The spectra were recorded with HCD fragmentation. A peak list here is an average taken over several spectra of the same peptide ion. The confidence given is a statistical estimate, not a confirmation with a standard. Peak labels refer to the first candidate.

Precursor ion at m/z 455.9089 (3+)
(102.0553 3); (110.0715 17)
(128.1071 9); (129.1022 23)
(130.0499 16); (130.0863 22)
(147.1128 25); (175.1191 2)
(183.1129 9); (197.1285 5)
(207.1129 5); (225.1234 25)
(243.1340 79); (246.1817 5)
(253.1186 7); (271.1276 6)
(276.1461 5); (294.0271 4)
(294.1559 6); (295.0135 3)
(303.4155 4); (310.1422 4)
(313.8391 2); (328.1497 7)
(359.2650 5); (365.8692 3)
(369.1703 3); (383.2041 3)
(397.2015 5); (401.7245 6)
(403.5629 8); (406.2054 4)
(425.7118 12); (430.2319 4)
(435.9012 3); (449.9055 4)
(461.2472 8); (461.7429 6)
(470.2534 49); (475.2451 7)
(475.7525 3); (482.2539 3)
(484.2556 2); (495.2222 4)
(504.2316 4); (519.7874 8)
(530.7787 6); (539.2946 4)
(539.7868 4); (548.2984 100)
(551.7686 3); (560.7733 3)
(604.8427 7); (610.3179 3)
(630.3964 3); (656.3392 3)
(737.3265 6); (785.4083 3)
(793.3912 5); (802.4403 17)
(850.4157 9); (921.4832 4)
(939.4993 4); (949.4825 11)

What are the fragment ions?
y1 +K at 147.1128, y2 +V at 246.1817, y3 +L at 359.2650, y5 +RD at 630.3964, y7 +GD at 802.4403, y7 2+ at 401.7245, y8 +H at 939.4993, y8 2+ at 470.2534, y9 2+ +V at 519.7874, y10 2+ +G at 548.2984, y10 3+ at 365.8692, y11 2+ +L at 604.8427, y11 3+ at 403.5629, b2 +(+42.01)-DL at 271.1276, b3 +G at 328.1497, b9 2+ at 504.2316, b10 2+ +L at 560.7733, y1-H2O at 129.1022, y1-NH3 at 130.0863, y7-NH3 at 785.4083, y8-H2O at 921.4832, y8-H2O 2+ at 461.2472, y8-NH3 2+ at 461.7429, y10-H2O 2+ at 539.2946, y10-NH3 2+ at 539.7868, b2-H2O at 253.1186, b3-H2O at 310.1422, b9-H2O 2+ at 495.2222, b10-H2O 2+ at 551.7686, a1 at 130.0499, a2 at 243.1340, precursor-H2O 3+ at 449.9055, int. GVH at 294.1559, imm(H) at 110.0715

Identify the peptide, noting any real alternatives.
(+42.01)-DLGVHGDRDLVK (0.99)